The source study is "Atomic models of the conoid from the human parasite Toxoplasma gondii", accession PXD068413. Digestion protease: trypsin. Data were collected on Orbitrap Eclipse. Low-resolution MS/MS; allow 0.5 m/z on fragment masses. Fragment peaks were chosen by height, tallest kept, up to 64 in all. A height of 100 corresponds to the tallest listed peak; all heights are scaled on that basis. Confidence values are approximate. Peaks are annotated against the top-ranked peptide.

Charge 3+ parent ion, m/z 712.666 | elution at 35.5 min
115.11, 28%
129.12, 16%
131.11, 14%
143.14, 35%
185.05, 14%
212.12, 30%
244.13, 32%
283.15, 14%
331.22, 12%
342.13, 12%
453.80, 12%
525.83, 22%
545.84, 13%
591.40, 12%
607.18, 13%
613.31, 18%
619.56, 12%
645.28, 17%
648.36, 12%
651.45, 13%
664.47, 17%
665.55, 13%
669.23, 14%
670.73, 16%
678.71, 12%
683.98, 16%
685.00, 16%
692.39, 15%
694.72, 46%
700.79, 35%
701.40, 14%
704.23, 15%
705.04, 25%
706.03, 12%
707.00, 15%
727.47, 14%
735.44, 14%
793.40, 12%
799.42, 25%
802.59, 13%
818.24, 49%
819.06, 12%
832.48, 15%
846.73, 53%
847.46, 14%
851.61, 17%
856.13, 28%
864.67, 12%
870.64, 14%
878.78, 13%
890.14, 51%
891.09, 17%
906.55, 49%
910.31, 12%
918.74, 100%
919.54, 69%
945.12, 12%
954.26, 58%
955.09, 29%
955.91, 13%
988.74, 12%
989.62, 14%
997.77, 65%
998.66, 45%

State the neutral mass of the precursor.
With 1.00728 as the proton mass, (m/z − 1.00728) × 3 = 2134.976 Da.

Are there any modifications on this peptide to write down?
No, there is none to report.

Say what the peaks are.
244.13: y2+ +PK; 331.22: y3+ +S; 591.40: y5+ +LF; 793.40: y7+ +DS; 705.04: y12++; 818.24: y14++ +PE; 545.84: y14+++; 846.73: y15++ +G; 890.14: y16++ +S; 918.74: y17++ +G; 954.26: y18++ +A; 997.77: y19++ +S; 143.14: b2+ +AA; 129.12: y1-H2O+; 212.12: b3-H2O+; 283.15: b4-H2O+; 115.11: a2+; 707.00: precursor-H2O+++

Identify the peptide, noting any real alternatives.
1) AASAGSGPESQRDEDSLFSPK (0.99)

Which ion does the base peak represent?
The ion observed at m/z 918.74 is y17++. It represents the last 17 residues (GSGPESQRDEDSLFSPK), charge 2+.

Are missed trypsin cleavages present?
No cut occurred after R12, so the count is 1.

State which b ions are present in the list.
b2.